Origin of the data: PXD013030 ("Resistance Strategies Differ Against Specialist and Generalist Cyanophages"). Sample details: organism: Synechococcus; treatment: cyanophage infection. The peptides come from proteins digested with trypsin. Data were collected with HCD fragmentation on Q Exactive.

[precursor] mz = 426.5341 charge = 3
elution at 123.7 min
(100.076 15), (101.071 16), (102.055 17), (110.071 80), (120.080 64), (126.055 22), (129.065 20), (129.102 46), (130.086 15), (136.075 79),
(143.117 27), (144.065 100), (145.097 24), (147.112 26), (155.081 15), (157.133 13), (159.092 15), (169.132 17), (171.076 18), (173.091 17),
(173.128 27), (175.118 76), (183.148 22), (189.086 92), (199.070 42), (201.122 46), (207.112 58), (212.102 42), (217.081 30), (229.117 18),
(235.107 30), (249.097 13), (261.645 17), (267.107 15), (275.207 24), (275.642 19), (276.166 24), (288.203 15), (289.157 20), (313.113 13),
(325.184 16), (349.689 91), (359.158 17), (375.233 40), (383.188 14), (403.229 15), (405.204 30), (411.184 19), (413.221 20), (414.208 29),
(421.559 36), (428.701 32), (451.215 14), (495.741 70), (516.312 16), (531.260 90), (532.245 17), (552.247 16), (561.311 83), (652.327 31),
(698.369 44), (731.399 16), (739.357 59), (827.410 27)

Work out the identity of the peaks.
189.086 is a_2 | 349.689 is y_5 2+ | 531.260 is y_8 2+ | 561.311 is y_4 | 110.071 is imm H | 136.075 is imm Y | 175.118 is y_1 | 495.741 is y_7 2+ | 207.112 is int(AY-CO) | 201.122 is int(VT) | 698.369 is y_5 | 199.070 is b_2-H2O | 375.233 is y_3 | 405.204 is y_6-H2O 2+ | 235.107 is int(AY) | 217.081 is b_2 | 414.208 is y_6 2+ | 173.128 is int(VT-CO) | 827.410 is y_6 | 276.166 is y_2 | 145.097 is int(TA-CO) | 102.055 is imm E | 173.091 is int(TA) | 267.107 is int(EH) | 155.081 is int(TA-H2O) | 159.092 is imm W | 249.097 is int(EH-H2O)

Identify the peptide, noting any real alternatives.
* DTAYEHWVTR (0.99)

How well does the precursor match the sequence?
Error in ppm: -2.5 (calculated m/z 426.5352).